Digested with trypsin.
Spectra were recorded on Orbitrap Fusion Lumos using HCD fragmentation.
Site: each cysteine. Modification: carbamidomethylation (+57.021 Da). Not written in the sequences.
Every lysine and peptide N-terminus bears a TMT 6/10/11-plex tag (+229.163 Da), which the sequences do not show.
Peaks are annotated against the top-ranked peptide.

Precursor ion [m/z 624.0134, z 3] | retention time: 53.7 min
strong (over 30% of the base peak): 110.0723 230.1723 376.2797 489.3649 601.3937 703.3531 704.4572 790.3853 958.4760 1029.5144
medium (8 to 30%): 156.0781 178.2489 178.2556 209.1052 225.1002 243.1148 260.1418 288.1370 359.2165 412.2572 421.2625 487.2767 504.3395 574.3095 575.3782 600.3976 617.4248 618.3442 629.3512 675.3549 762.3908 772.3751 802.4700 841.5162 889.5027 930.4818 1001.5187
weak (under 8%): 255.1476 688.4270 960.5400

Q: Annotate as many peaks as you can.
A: y1 +K = 376.2797; y2 +L = 489.3649; y3 +Q = 617.4248; y4 +S = 704.4572; y5 +H = 841.5162; y5++ = 421.2625; b1 +E = 359.2165; b2 +Q = 487.2767; b3 +S = 574.3095; b4 +E = 703.3531; b5 +S = 790.3853; b7 +PA = 958.4760; b8 +A = 1029.5144; y3-NH3 = 600.3976; y5-H2O++ = 412.2572; b5-H2O = 772.3751; a4 = 675.3549; a5 = 762.3908; a7 = 930.4818; a8 = 1001.5187; precursor-NH3+++ = 618.3442; int AH = 209.1052; int HS = 225.1002; immonium H = 110.0723; tag ion = 230.1723

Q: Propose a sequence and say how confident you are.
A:
1. EQSESPAAHSQLK (very high)

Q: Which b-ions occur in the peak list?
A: b1, b2, b3, b4, b5, b7 and b8.